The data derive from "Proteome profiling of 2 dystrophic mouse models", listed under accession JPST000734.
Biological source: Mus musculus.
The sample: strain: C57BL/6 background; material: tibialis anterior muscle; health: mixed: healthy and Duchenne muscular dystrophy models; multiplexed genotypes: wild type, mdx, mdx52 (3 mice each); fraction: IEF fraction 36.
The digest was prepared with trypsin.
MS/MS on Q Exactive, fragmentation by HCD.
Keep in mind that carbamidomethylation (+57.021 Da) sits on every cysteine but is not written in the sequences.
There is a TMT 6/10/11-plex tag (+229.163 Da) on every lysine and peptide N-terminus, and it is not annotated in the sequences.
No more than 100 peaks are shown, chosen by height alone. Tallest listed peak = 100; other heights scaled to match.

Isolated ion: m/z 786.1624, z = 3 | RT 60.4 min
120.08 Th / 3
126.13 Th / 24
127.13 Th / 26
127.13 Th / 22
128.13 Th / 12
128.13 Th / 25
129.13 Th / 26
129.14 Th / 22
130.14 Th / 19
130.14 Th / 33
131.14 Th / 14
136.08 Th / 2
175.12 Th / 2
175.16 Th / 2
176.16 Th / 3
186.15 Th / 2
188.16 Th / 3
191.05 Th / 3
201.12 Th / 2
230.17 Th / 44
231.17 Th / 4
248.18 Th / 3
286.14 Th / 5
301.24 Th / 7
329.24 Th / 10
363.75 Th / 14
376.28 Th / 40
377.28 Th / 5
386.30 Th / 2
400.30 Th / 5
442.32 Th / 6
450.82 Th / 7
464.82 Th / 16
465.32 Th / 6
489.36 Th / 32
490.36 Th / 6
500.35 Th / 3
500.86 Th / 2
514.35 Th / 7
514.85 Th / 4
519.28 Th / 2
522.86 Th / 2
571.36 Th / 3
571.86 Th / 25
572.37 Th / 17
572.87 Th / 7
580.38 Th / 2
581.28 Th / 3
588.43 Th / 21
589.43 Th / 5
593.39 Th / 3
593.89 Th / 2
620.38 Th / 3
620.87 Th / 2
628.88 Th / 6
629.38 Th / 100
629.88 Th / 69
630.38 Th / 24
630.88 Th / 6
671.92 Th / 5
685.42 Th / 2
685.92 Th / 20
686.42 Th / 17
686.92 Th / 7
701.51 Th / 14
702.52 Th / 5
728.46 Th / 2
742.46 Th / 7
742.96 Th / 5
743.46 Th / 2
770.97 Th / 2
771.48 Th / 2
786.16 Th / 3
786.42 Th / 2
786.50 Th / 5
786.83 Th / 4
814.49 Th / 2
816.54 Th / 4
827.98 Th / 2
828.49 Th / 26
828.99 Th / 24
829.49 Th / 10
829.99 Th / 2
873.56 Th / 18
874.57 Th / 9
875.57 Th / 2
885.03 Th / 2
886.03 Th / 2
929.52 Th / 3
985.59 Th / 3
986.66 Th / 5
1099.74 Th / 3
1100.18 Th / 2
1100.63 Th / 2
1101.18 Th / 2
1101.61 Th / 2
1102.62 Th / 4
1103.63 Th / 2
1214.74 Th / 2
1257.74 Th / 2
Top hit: VLKEVDDLIGDIVLK (confidence 99%)
Mods: only the fixed ones
Calculated monoisotopic mass: 2355.4597 Da
Cleavages seen: 14 of 14
Protein: Bis(5'-adenosyl)-triphosphatase enpp4 (Enpp4, Q8BTJ4)
Position in protein: 209-223
Peak annotations: 629.38 -> b7^2; 629.88 -> b7^2 13C; 230.17 -> whole tag; 376.28 -> y1; 130.14 -> tag reporter; 489.36 -> y2; 127.13 -> tag reporter; 129.13 -> tag reporter; 828.49 -> b11^2; 571.86 -> b6^2; 128.13 -> tag reporter; 828.99 -> b11^2 13C; 126.13 -> tag reporter; 630.38 -> b7^2 13C2; 129.14 -> tag reporter; 127.13 -> tag reporter; 588.43 -> y3; 685.92 -> b8^2; 130.14 -> tag reporter; 873.56 -> y6; 572.37 -> b6^2 13C; 686.42 -> b8^2 13C; 464.82 -> b4^2; 701.51 -> y4; 131.14 -> tag reporter; 128.13 -> tag reporter; 829.49 -> b11^2 13C2; 329.24 -> b1; 874.57 -> y6 13C; 686.92 -> b8^2 13C2; 301.24 -> a1; 742.46 -> b9^2; 514.35 -> b5^2; 572.87 -> b6^2 13C2; 465.32 -> b4^2 13C; 490.36 -> y2 13C; 630.88 -> b7^2 13C3; 442.32 -> b2; 400.30 -> b3^2; 286.14 -> IGD internal; 377.28 -> y1 13C; 589.43 -> y3 13C; 786.50 -> precursor^3 13C; 742.96 -> b9^2 13C; 702.52 -> y4 13C; 786.83 -> precursor^3 13C2; 816.54 -> y5; 231.17 -> whole tag 13C; 514.85 -> b5^2 13C; 786.16 -> precursor^3; 620.38 -> b7-H2O^2; 1099.74 -> y8; 829.99 -> b11^2 13C3; 885.03 -> b12^2; 1257.74 -> b7; 620.87 -> b7-H2O^2 13C; 743.46 -> b9^2 13C2; 875.57 -> y6 13C2; 771.48 -> b10^2 13C; 770.97 -> b10^2